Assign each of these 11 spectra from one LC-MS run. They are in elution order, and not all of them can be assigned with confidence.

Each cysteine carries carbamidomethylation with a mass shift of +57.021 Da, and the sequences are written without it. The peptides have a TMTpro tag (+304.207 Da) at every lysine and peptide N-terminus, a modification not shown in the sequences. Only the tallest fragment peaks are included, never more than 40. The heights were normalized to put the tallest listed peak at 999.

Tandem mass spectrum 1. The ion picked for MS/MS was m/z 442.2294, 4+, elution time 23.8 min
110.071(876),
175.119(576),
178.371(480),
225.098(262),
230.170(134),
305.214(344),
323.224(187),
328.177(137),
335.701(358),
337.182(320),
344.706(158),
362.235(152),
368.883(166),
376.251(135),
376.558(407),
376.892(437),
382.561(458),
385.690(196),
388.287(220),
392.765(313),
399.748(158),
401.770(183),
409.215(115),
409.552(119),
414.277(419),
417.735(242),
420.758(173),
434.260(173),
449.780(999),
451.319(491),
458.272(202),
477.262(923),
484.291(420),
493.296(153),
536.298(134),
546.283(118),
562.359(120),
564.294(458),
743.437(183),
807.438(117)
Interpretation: GDSHS(+79.97)PGHKR
Assignment confidence: 99%
Modified residues: phosphorylation on S5
Fragment ions:
110.071(876) = imm. H,
175.119(576) = y1,
178.371(480) = n/a,
225.098(262) = internal-SH,
230.170(134) = n/a,
305.214(344) = whole tag,
323.224(187) = n/a,
328.177(137) = n/a,
335.701(358) = n/a,
337.182(320) = n/a,
344.706(158) = n/a,
362.235(152) = b1,
368.883(166) = n/a,
376.251(135) = n/a,
376.558(407) = n/a,
376.892(437) = n/a,
382.561(458) = n/a,
385.690(196) = b5-H3PO4²⁺,
388.287(220) = n/a,
392.765(313) = n/a,
399.748(158) = n/a,
401.770(183) = n/a,
409.215(115) = n/a,
409.552(119) = n/a,
414.277(419) = n/a,
417.735(242) = precursor-H3PO4⁴⁺,
420.758(173) = n/a,
434.260(173) = n/a,
449.780(999) = y5²⁺,
451.319(491) = n/a,
458.272(202) = n/a,
477.262(923) = b2,
484.291(420) = y6-H3PO4²⁺,
493.296(153) = n/a,
536.298(134) = a3,
546.283(118) = b3-H2O,
562.359(120) = n/a,
564.294(458) = b3,
743.437(183) = n/a,
807.438(117) = n/a

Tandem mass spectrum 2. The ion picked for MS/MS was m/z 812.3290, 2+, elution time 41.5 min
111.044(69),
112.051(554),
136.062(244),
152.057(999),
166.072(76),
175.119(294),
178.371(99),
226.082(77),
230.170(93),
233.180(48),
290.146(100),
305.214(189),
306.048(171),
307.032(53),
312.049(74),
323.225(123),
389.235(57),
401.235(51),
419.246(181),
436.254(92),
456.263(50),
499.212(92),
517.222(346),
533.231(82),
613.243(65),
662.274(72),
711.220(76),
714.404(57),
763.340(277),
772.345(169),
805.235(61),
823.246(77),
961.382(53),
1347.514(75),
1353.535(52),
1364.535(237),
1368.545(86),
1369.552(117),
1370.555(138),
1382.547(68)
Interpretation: MES(+79.97)TEENEDR
Assignment confidence: 65%
Next best: MEST(+79.97)EENEDR (30%)
Too few site-determining ions to place the modification firmly.
Fragment ions (top candidate):
111.044(69) = n/a,
112.051(554) = n/a,
136.062(244) = n/a,
152.057(999) = n/a,
166.072(76) = n/a,
175.119(294) = y1,
178.371(99) = n/a,
226.082(77) = n/a,
230.170(93) = n/a,
233.180(48) = n/a,
290.146(100) = y2,
305.214(189) = whole tag,
306.048(171) = n/a,
307.032(53) = n/a,
312.049(74) = n/a,
323.225(123) = n/a,
389.235(57) = n/a,
401.235(51) = n/a,
419.246(181) = n/a,
436.254(92) = b1,
456.263(50) = n/a,
499.212(92) = n/a,
517.222(346) = n/a,
533.231(82) = y4,
613.243(65) = n/a,
662.274(72) = y5,
711.220(76) = n/a,
714.404(57) = n/a,
763.340(277) = precursor-H3PO4²⁺,
772.345(169) = n/a,
805.235(61) = n/a,
823.246(77) = n/a,
961.382(53) = y8-H3PO4,
1347.514(75) = n/a,
1353.535(52) = n/a,
1364.535(237) = n/a,
1368.545(86) = n/a,
1369.552(117) = n/a,
1370.555(138) = n/a,
1382.547(68) = n/a

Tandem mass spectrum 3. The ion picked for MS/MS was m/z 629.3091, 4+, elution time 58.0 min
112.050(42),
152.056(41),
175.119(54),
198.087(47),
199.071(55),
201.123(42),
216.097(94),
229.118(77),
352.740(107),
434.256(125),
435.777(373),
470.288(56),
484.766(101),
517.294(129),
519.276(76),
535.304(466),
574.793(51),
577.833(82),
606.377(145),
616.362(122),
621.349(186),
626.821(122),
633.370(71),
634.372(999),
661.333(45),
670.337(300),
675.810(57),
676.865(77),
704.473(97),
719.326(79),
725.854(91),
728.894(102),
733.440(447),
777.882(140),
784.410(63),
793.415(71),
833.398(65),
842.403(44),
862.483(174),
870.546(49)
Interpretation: ETVVESQSSQS(+79.97)PS(+79.97)PKR
Assignment confidence: 98%
Modified residues: phosphorylation on S11 and phosphorylation on S13
Fragment ions:
112.050(42) = n/a,
152.056(41) = n/a,
175.119(54) = y1,
198.087(47) = internal-SQ-H2O,
199.071(55) = n/a,
201.123(42) = internal-TV,
216.097(94) = internal-SQ,
229.118(77) = internal-VE,
352.740(107) = y3²⁺,
434.256(125) = b1,
435.777(373) = y5-H3PO4²⁺,
470.288(56) = n/a,
484.766(101) = y5²⁺,
517.294(129) = b2-H2O,
519.276(76) = y6-H3PO4²⁺,
535.304(466) = b2,
574.793(51) = n/a,
577.833(82) = n/a,
606.377(145) = a3,
616.362(122) = b3-H2O,
621.349(186) = n/a,
626.821(122) = y8-H3PO4²⁺,
633.370(71) = n/a,
634.372(999) = b3,
661.333(45) = n/a,
670.337(300) = y9-H3PO4²⁺,
675.810(57) = y8²⁺,
676.865(77) = n/a,
704.473(97) = y3,
719.326(79) = y9²⁺,
725.854(91) = n/a,
728.894(102) = n/a,
733.440(447) = b4,
777.882(140) = y11-H3PO4²⁺,
784.410(63) = n/a,
793.415(71) = n/a,
833.398(65) = n/a,
842.403(44) = y12-H3PO4²⁺,
862.483(174) = b5,
870.546(49) = y5-H3PO4

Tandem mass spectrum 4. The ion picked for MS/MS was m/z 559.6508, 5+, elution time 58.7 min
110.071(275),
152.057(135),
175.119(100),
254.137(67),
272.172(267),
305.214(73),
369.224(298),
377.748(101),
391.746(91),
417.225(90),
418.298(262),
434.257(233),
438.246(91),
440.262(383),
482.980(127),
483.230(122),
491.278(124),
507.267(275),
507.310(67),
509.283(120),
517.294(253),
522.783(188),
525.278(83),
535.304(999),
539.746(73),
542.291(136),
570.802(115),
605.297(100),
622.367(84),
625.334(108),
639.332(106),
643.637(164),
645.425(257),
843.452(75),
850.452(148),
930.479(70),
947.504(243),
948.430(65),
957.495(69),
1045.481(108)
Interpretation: LLGGHGEDGHFHHDDQDSS(+79.97)PPR
Assignment confidence: 95%
Modified residues: phosphorylation on S19
Fragment ions:
110.071(275) = imm. H,
152.057(135) = n/a,
175.119(100) = y1,
254.137(67) = n/a,
272.172(267) = y2,
305.214(73) = whole tag,
369.224(298) = y3,
377.748(101) = n/a,
391.746(91) = b5²⁺,
417.225(90) = n/a,
418.298(262) = b1,
434.257(233) = n/a,
438.246(91) = y4-H3PO4,
440.262(383) = n/a,
482.980(127) = n/a,
483.230(122) = n/a,
491.278(124) = n/a,
507.267(275) = n/a,
507.310(67) = n/a,
509.283(120) = n/a,
517.294(253) = n/a,
522.783(188) = n/a,
525.278(83) = y5-H3PO4,
535.304(999) = n/a,
539.746(73) = n/a,
542.291(136) = b8²⁺,
570.802(115) = b9²⁺,
605.297(100) = b14³⁺,
622.367(84) = n/a,
625.334(108) = n/a,
639.332(106) = b10²⁺,
643.637(164) = b15³⁺,
645.425(257) = b4,
843.452(75) = n/a,
850.452(148) = n/a,
930.479(70) = n/a,
947.504(243) = n/a,
948.430(65) = n/a,
957.495(69) = n/a,
1045.481(108) = n/a

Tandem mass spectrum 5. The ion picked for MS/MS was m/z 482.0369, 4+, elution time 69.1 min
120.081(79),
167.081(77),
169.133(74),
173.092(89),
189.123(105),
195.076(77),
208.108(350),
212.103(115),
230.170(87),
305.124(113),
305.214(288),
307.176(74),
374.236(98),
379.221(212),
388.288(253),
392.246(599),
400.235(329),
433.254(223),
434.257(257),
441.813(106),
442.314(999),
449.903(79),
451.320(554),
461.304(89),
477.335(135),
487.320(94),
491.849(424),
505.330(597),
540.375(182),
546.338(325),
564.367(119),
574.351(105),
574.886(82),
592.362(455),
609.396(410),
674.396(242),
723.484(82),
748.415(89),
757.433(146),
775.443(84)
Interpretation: SLSSS(+79.97)PVKK
Assignment confidence: 95%
Modified residues: phosphorylation on S5
Fragment ions:
120.081(79) = n/a,
167.081(77) = n/a,
169.133(74) = n/a,
173.092(89) = n/a,
189.123(105) = n/a,
195.076(77) = n/a,
208.108(350) = n/a,
212.103(115) = n/a,
230.170(87) = n/a,
305.124(113) = n/a,
305.214(288) = whole tag,
307.176(74) = n/a,
374.236(98) = n/a,
379.221(212) = n/a,
388.288(253) = n/a,
392.246(599) = b1,
400.235(329) = n/a,
433.254(223) = n/a,
434.257(257) = n/a,
441.813(106) = n/a,
442.314(999) = y2²⁺,
449.903(79) = n/a,
451.320(554) = y1,
461.304(89) = n/a,
477.335(135) = a2,
487.320(94) = b2-H2O,
491.849(424) = y3²⁺,
505.330(597) = b2,
540.375(182) = y4²⁺,
546.338(325) = n/a,
564.367(119) = a3,
574.351(105) = b3-H2O,
574.886(82) = y5-H3PO4²⁺,
592.362(455) = b3,
609.396(410) = n/a,
674.396(242) = n/a,
723.484(82) = n/a,
748.415(89) = b5-H3PO4,
757.433(146) = n/a,
775.443(84) = n/a

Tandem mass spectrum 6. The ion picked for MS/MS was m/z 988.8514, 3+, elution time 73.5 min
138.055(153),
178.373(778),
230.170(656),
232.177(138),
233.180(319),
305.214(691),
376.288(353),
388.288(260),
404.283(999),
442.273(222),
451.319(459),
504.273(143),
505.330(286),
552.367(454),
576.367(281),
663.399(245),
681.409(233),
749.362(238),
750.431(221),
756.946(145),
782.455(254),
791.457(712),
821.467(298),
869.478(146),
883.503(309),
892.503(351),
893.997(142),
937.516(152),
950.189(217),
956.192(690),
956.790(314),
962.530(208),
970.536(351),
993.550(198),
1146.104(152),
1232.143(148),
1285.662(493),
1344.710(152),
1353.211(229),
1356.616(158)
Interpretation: VTASSAATSKS(+79.97)PSMSTTETK
Assignment confidence: 99%
Modified residues: phosphorylation on S11
Fragment ions:
138.055(153) = n/a,
178.373(778) = n/a,
230.170(656) = n/a,
232.177(138) = n/a,
233.180(319) = n/a,
305.214(691) = whole tag,
376.288(353) = a1,
388.288(260) = n/a,
404.283(999) = b1,
442.273(222) = n/a,
451.319(459) = y1,
504.273(143) = n/a,
505.330(286) = b2,
552.367(454) = y2,
576.367(281) = b3,
663.399(245) = b4,
681.409(233) = y3,
749.362(238) = n/a,
750.431(221) = b5,
756.946(145) = b10²⁺,
782.455(254) = y4,
791.457(712) = b11-H3PO4²⁺,
821.467(298) = b6,
869.478(146) = n/a,
883.503(309) = y5,
892.503(351) = b7,
893.997(142) = y11-H3PO4²⁺,
937.516(152) = y12-H3PO4²⁺,
950.189(217) = n/a,
956.192(690) = precursor-H3PO4³⁺,
956.790(314) = n/a,
962.530(208) = n/a,
970.536(351) = y6,
993.550(198) = b8,
1146.104(152) = y17-H3PO4²⁺,
1232.143(148) = y19-H3PO4²⁺,
1285.662(493) = y9,
1344.710(152) = n/a,
1353.211(229) = n/a,
1356.616(158) = n/a

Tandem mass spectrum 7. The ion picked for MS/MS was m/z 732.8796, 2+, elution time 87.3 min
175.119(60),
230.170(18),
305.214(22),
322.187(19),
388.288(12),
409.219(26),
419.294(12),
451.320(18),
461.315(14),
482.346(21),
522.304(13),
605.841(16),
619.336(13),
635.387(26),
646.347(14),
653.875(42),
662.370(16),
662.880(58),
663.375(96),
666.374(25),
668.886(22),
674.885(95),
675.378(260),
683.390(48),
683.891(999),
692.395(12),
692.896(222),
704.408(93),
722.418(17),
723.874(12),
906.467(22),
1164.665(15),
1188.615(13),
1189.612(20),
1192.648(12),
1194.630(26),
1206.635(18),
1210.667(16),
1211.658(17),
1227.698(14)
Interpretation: RSDS(+79.97)LLSFR
Assignment confidence: 99%
Modified residues: phosphorylation on S4
Fragment ions:
175.119(60) = y1,
230.170(18) = n/a,
305.214(22) = whole tag,
322.187(19) = y2,
388.288(12) = n/a,
409.219(26) = y3,
419.294(12) = n/a,
451.320(18) = n/a,
461.315(14) = b1,
482.346(21) = n/a,
522.304(13) = y4,
605.841(16) = n/a,
619.336(13) = n/a,
635.387(26) = y5,
646.347(14) = b3-NH3,
653.875(42) = n/a,
662.370(16) = n/a,
662.880(58) = n/a,
663.375(96) = b3,
666.374(25) = n/a,
668.886(22) = n/a,
674.885(95) = n/a,
675.378(260) = n/a,
683.390(48) = n/a,
683.891(999) = precursor-H3PO4²⁺,
692.395(12) = n/a,
692.896(222) = n/a,
704.408(93) = y6-H3PO4,
722.418(17) = n/a,
723.874(12) = precursor-H2O²⁺,
906.467(22) = y8-H3PO4,
1164.665(15) = n/a,
1188.615(13) = n/a,
1189.612(20) = n/a,
1192.648(12) = n/a,
1194.630(26) = n/a,
1206.635(18) = n/a,
1210.667(16) = n/a,
1211.658(17) = n/a,
1227.698(14) = n/a

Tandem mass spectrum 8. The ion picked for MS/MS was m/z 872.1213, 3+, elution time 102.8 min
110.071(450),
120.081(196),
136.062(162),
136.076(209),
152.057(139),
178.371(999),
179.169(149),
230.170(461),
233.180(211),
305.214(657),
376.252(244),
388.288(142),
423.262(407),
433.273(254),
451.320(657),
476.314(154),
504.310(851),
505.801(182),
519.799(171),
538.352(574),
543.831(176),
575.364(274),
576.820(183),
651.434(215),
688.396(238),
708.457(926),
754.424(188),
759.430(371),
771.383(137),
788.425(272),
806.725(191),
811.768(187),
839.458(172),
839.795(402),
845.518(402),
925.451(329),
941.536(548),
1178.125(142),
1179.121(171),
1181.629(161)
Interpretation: AGAPSALS(+79.97)PNYDAGLHGLSK
Assignment confidence: 99%
Modified residues: phosphorylation on S8
Fragment ions:
110.071(450) = imm. H,
120.081(196) = n/a,
136.062(162) = n/a,
136.076(209) = imm. Y,
152.057(139) = n/a,
178.371(999) = n/a,
179.169(149) = n/a,
230.170(461) = n/a,
233.180(211) = n/a,
305.214(657) = whole tag,
376.252(244) = b1,
388.288(142) = n/a,
423.262(407) = y5²⁺,
433.273(254) = b2,
451.320(657) = y1,
476.314(154) = a3,
504.310(851) = b3,
505.801(182) = n/a,
519.799(171) = n/a,
538.352(574) = y2,
543.831(176) = y8²⁺,
575.364(274) = n/a,
576.820(183) = n/a,
651.434(215) = y3,
688.396(238) = b5,
708.457(926) = y4,
754.424(188) = n/a,
759.430(371) = b6,
771.383(137) = n/a,
788.425(272) = y12²⁺,
806.725(191) = n/a,
811.768(187) = n/a,
839.458(172) = precursor-H3PO4³⁺,
839.795(402) = precursor-H3PO4³⁺+i,
845.518(402) = y5,
925.451(329) = n/a,
941.536(548) = b8-H3PO4,
1178.125(142) = n/a,
1179.121(171) = n/a,
1181.629(161) = n/a

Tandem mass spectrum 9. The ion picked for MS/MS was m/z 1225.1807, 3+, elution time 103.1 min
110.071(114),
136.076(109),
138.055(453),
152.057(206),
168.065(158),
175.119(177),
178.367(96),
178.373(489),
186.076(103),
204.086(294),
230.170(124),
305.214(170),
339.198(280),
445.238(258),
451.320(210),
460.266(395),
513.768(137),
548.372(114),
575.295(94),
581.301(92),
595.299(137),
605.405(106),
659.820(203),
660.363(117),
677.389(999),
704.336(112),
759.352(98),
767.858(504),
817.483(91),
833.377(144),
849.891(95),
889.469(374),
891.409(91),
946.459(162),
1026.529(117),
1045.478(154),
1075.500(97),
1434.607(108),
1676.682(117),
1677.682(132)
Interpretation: RTDPDHYETDYTTGGES(+79.97)CEELEEDWVR
Assignment confidence: 75%
Next best: RTDPDHYETDYTT(+79.97)GGESCEELEEDWVR (10%); RTDPDHYETDYT(+79.97)TGGESCEELEEDWVR (5%)
Too few site-determining ions to place the modification firmly.
Fragment ions (top candidate):
110.071(114) = imm. H,
136.076(109) = imm. Y,
138.055(453) = n/a,
152.057(206) = n/a,
168.065(158) = n/a,
175.119(177) = y1,
178.367(96) = n/a,
178.373(489) = n/a,
186.076(103) = n/a,
204.086(294) = n/a,
230.170(124) = n/a,
305.214(170) = whole tag,
339.198(280) = b3²⁺,
445.238(258) = b5²⁺,
451.320(210) = n/a,
460.266(395) = y3,
513.768(137) = b6²⁺,
548.372(114) = n/a,
575.295(94) = y4,
581.301(92) = n/a,
595.299(137) = b7²⁺,
605.405(106) = n/a,
659.820(203) = b8²⁺,
660.363(117) = b3-NH3,
677.389(999) = b3,
704.336(112) = y5,
759.352(98) = n/a,
767.858(504) = b10²⁺,
817.483(91) = n/a,
833.377(144) = y6,
849.891(95) = n/a,
889.469(374) = b5,
891.409(91) = n/a,
946.459(162) = y7,
1026.529(117) = b6,
1045.478(154) = n/a,
1075.500(97) = y8,
1434.607(108) = n/a,
1676.682(117) = y14-H3PO4,
1677.682(132) = y14-H3PO4+i

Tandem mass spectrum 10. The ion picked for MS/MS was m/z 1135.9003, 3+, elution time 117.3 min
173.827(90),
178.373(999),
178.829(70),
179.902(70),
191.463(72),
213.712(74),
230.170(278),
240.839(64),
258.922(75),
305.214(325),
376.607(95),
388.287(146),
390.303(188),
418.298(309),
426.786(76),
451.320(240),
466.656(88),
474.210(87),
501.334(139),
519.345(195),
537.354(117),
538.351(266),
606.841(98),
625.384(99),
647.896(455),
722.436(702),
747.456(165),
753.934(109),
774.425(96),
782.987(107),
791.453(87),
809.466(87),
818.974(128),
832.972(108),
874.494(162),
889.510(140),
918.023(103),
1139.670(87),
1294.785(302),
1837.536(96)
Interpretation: ITVEKDPDSALGIS(+79.97)DGETS(+79.97)PSSK
Assignment confidence: 45%
Next best: ITVEKDPDSALGIS(+79.97)DGET(+79.97)SPSSK (30%); ITVEKDPDSALGISDGET(+79.97)S(+79.97)PSSK (25%)
Too few site-determining ions to place the modification firmly.
Fragment ions (top candidate):
173.827(90) = n/a,
178.373(999) = n/a,
178.829(70) = n/a,
179.902(70) = n/a,
191.463(72) = n/a,
213.712(74) = n/a,
230.170(278) = n/a,
240.839(64) = n/a,
258.922(75) = n/a,
305.214(325) = whole tag,
376.607(95) = n/a,
388.287(146) = n/a,
390.303(188) = a1,
418.298(309) = b1,
426.786(76) = n/a,
451.320(240) = y1,
466.656(88) = n/a,
474.210(87) = n/a,
501.334(139) = b2-H2O,
519.345(195) = b2,
537.354(117) = n/a,
538.351(266) = y2,
606.841(98) = n/a,
625.384(99) = y3,
647.896(455) = b6²⁺,
722.436(702) = y4,
747.456(165) = b4,
753.934(109) = b8²⁺,
774.425(96) = n/a,
782.987(107) = n/a,
791.453(87) = y5-H3PO4,
809.466(87) = n/a,
818.974(128) = n/a,
832.972(108) = b10²⁺,
874.494(162) = n/a,
889.510(140) = b11²⁺,
918.023(103) = b12²⁺,
1139.670(87) = n/a,
1294.785(302) = b6,
1837.536(96) = n/a

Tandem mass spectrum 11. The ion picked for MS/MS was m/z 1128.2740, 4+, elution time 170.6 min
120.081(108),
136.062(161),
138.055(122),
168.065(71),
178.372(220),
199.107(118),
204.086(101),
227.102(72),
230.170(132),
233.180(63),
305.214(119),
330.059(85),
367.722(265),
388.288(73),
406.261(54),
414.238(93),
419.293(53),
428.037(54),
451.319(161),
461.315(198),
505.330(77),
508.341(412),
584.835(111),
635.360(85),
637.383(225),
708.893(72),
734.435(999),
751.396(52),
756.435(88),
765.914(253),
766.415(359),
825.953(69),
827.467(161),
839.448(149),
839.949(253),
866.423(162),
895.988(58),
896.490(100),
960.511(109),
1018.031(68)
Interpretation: RPPGDVLETFNFLENADDS(+79.97)DEEENDMIEGIPEGK
Assignment confidence: 90%
Modified residues: phosphorylation on S19
Fragment ions:
120.081(108) = imm. F,
136.062(161) = n/a,
138.055(122) = n/a,
168.065(71) = n/a,
178.372(220) = n/a,
199.107(118) = internal-PE-CO,
204.086(101) = n/a,
227.102(72) = internal-PE,
230.170(132) = n/a,
233.180(63) = n/a,
305.214(119) = whole tag,
330.059(85) = n/a,
367.722(265) = y4²⁺,
388.288(73) = n/a,
406.261(54) = n/a,
414.238(93) = b5²⁺,
419.293(53) = n/a,
428.037(54) = n/a,
451.319(161) = y1,
461.315(198) = b1,
505.330(77) = n/a,
508.341(412) = y2,
584.835(111) = b8²⁺,
635.360(85) = b9²⁺,
637.383(225) = y3,
708.893(72) = b10²⁺,
734.435(999) = y4,
751.396(52) = n/a,
756.435(88) = n/a,
765.914(253) = b11²⁺,
766.415(359) = b11²⁺+i,
825.953(69) = n/a,
827.467(161) = b5,
839.448(149) = b12²⁺,
839.949(253) = b12²⁺+i,
866.423(162) = n/a,
895.988(58) = b13²⁺,
896.490(100) = b13²⁺+i,
960.511(109) = b14²⁺,
1018.031(68) = n/a

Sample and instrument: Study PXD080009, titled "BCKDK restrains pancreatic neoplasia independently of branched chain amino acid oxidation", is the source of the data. Derived from Mus musculus. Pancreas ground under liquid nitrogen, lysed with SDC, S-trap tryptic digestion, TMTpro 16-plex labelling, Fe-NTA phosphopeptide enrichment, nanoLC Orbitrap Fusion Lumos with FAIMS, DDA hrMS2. Digested with trypsin. Instrument = Orbitrap Fusion Lumos; fragmentation = HCD.